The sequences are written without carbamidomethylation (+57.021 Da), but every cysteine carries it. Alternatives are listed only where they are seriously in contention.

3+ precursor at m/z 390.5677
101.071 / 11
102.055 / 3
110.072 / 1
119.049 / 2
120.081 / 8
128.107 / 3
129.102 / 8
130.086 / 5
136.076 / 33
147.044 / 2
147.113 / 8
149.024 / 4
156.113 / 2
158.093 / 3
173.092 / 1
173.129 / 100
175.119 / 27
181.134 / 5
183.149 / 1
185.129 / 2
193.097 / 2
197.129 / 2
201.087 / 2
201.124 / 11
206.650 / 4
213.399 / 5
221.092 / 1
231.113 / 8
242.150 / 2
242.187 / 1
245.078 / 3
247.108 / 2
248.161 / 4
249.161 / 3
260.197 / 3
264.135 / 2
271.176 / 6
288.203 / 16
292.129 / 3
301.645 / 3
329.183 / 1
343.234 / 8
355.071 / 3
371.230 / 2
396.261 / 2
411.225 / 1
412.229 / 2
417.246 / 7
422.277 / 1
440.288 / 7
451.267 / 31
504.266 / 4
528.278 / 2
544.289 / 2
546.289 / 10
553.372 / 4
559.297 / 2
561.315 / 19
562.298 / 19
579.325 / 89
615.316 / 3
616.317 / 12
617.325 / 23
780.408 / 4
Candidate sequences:
* KITPIAEEIR: secure
Molecular formula: C52H92N14O16
Calculated monoisotopic mass: 1168.6816 Da
Bond coverage: 8 of 9
What each peak is: 102.06 = Imm-E, 158.09 = y1-NH3, 175.12 = y1, 242.19 = b2, 271.18 = y2-NH3, 288.20 = y2, 343.23 = b3, 411.23 = int(PIAE), 417.25 = y3, 422.28 = b4-H2O, 440.29 = b4, 528.28 = y4-H2O, 546.29 = y4, 553.37 = b5, 617.33 = y5

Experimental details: The sample was obtained from Xenopus laevis. Sample details: material: calvaria bone (frontoparietal); time: stage NF60 (metamorphic tadpole). The proteins had been digested by trypsin. The data come from Q Exactive HF-X. Fragment peaks have been charge-reduced to 1+ wherever their charge could be determined.